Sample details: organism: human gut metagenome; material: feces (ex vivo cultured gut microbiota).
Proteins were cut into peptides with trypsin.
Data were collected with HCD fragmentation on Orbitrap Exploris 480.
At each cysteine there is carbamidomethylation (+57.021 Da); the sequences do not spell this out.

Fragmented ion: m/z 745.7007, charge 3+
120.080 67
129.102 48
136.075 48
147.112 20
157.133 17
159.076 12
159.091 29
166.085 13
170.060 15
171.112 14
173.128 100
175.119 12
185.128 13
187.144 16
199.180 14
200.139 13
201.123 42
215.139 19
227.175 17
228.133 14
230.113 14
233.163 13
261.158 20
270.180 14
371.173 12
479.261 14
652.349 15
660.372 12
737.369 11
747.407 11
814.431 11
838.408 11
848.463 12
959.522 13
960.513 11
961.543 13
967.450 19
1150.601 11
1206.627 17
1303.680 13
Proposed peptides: {"TVTDKAPTPEEVEDMLFANK": "strong, 90%"}
Mods: none; Elemental formula: C97H155N23O35S; Precursor error: +1.2 ppm; Bonds covered: 7 of 19; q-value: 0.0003; Precursor neutral mass: 2234.080 Da; Stretches of unproven order: T1-V2, T3-T8, P9-V12, D14-L16, F17-A18
Fragment ions: 173.128 -> a2 | 120.080 -> imm(F) | 129.102 -> y1-H2O | 201.123 -> b2 | 147.112 -> y1 | 261.158 -> y2 | 967.450 -> y8 | 479.261 -> y4 | 814.431 -> b8 | 838.408 -> y7